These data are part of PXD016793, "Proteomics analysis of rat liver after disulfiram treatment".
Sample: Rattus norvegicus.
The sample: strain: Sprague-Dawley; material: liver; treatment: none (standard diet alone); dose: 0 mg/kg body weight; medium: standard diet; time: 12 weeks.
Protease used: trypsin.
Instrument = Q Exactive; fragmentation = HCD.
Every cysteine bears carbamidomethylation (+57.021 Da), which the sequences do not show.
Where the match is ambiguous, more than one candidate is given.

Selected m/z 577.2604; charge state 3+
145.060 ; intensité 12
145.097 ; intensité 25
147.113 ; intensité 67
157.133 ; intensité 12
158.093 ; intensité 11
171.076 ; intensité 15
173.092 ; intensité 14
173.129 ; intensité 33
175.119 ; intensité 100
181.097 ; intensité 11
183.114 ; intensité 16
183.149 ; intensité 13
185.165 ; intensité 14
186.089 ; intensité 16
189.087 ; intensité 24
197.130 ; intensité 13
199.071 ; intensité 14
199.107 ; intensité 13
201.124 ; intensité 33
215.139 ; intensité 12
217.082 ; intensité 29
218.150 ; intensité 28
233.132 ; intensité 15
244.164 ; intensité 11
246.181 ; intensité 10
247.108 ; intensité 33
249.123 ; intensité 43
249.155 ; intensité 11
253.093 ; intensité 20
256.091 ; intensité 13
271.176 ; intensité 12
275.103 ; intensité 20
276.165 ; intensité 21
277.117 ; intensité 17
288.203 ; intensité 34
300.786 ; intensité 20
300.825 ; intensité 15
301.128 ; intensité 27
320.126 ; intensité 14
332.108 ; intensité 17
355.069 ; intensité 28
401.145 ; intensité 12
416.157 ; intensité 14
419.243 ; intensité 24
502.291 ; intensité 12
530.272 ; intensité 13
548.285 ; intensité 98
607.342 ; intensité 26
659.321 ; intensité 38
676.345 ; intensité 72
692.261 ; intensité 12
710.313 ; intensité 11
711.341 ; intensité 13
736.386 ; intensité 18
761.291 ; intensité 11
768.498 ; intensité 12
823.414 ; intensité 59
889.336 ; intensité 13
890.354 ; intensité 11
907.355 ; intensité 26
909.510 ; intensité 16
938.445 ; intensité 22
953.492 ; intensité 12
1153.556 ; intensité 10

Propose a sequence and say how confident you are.
FEYHDSQFQEMLR
Probability correct: 0.99

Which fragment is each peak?
158.09: y1-NH3
175.12: y1
249.12: a2
271.18: y2-NH3
277.12: b2
288.20: y2
416.16: int(YHD)
419.24: y3
530.27: y4-H2O
548.29: y4
659.32: y5-NH3
676.35: y5
692.26: b5
761.29: b6-H2O
823.41: y6
889.34: b7-H2O
907.36: b7

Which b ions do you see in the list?
b2, b5 and b7.

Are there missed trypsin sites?
None present.

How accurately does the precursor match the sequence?
By calculation the m/z is 577.2595, which means an error of +1.6 ppm.

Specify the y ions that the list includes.
y1, y2, y3, y4, y5 and y6.